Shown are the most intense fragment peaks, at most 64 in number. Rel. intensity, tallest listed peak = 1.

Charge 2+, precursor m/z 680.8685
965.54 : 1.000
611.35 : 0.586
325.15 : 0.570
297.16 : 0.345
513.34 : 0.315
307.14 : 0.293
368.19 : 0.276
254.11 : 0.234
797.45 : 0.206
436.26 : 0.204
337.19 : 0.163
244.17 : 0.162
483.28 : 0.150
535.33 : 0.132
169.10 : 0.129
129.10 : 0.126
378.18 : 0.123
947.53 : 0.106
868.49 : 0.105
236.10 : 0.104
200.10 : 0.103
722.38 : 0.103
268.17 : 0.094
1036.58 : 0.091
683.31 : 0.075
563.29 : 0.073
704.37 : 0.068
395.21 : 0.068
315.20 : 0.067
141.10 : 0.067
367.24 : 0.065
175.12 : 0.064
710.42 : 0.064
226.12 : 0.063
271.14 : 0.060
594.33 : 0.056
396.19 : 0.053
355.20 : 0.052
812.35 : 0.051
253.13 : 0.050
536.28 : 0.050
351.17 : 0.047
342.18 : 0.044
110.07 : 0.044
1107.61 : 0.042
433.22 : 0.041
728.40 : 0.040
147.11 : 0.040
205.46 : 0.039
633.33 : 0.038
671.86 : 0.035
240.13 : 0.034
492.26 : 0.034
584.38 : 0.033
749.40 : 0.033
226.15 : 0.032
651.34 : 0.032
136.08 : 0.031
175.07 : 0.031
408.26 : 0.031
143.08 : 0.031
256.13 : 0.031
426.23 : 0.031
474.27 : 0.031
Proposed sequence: AQ[-17.0265]AAAPASVPAQAPK (toss-up)
Precursor neutral mass: 1359.722 Da
Fragment annotation:
965.54,y10
611.35,y6
325.15,b4
297.16,a4
307.14,b4-18
368.19,a5
254.11,b3
797.45,y8
244.17,y2
483.28,y10(2+)
169.10,int(AP)
129.10,y1-18
378.18,b5-18
947.53,y10-18
868.49,y9
236.10,b3-18
200.10,int(AQ)
268.17,int(VPA)
1036.58,y11
315.20,y3
141.10,int(AP-28)
710.42,y7
226.12,a3
271.14,int(AQA)
594.33,y6-17
396.19,b5
355.20,int(PASV)
1107.61,y12
147.11,y1
671.86,precursor-18(2+)
240.13,int(AAP)
226.15,y2-18
143.08,int(AA)
256.13,int(PAS)
426.23,y4-17
474.27,y10-18(2+)

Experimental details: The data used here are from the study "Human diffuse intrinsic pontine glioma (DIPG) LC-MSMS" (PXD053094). Origin (species): Homo sapiens. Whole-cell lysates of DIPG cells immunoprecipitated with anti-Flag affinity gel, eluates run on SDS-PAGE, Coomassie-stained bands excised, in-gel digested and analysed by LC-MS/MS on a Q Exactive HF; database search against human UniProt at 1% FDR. Proteolysis was carried out with trypsin. Data were collected with HCD fragmentation on Q Exactive HF.